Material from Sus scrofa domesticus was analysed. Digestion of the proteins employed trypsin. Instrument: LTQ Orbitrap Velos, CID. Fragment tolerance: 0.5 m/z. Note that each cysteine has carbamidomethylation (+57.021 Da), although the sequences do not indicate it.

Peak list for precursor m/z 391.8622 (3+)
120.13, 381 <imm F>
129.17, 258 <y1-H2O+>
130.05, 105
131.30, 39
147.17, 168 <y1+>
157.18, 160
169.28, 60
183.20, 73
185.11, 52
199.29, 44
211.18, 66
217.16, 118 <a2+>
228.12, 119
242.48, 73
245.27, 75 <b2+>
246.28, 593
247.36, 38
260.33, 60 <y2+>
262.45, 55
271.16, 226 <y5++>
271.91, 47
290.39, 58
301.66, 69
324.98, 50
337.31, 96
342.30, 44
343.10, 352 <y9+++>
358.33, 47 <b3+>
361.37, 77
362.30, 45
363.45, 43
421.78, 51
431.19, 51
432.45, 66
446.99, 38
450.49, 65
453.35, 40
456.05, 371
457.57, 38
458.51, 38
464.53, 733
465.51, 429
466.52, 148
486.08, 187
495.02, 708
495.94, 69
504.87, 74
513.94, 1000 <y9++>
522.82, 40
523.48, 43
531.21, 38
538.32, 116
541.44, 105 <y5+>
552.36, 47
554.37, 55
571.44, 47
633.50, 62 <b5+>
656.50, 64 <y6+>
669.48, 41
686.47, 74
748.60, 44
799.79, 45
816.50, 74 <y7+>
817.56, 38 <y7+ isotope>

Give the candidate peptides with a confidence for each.
FPLCDGSHIK
Probability: 0.99

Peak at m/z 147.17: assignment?
You are looking at y1+ at m/z 147.17, which corresponds to the last residue (K), charge 1+.

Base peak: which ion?
Assignment for m/z 513.94: y9++, i.e. the last 9 residues (PLCDGSHIK), charge 2+.

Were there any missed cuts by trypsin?
None present.